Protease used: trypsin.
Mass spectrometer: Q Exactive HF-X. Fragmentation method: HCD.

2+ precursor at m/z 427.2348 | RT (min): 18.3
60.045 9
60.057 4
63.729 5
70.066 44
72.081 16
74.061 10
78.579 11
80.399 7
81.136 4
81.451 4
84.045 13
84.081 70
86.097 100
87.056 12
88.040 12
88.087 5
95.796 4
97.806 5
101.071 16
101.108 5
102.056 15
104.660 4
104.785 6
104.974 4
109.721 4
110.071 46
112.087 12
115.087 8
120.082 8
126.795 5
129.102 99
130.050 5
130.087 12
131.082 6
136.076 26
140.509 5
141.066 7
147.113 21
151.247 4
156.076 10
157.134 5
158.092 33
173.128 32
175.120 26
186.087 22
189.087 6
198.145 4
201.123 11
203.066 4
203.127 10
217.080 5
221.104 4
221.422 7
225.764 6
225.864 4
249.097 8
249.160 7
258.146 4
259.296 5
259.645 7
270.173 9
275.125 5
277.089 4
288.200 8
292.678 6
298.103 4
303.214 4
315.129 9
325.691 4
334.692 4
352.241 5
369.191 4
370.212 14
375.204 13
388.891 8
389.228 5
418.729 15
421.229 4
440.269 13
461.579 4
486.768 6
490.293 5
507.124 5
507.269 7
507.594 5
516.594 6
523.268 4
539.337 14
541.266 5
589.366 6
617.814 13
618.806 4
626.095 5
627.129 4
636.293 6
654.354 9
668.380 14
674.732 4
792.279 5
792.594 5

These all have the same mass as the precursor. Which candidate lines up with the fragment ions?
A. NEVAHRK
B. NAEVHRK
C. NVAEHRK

Select B (NAEVHRK). b and y ions that find a matching peak: 4 for A, 10 for B and 4 for C.

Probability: 99%
Marked peaks: immonium V = 72.081, immonium E-H2O = 84.045, immonium K-NH3 = 84.081, a1 = 87.056, immonium K = 101.108, immonium E = 102.056, immonium H = 110.071, immonium R-NH3 = 112.087, y1-H2O = 129.102, y1-NH3 = 130.087, y1 = 147.113, a2 = 158.092, b2 = 186.087, y4++ = 270.173, b3-NH3 = 298.103, y2 = 303.214, b3 = 315.129, y5-H2O++ = 325.691, y5++ = 334.692, y6++ = 370.212, y3 = 440.269, y4 = 539.337, y5 = 668.380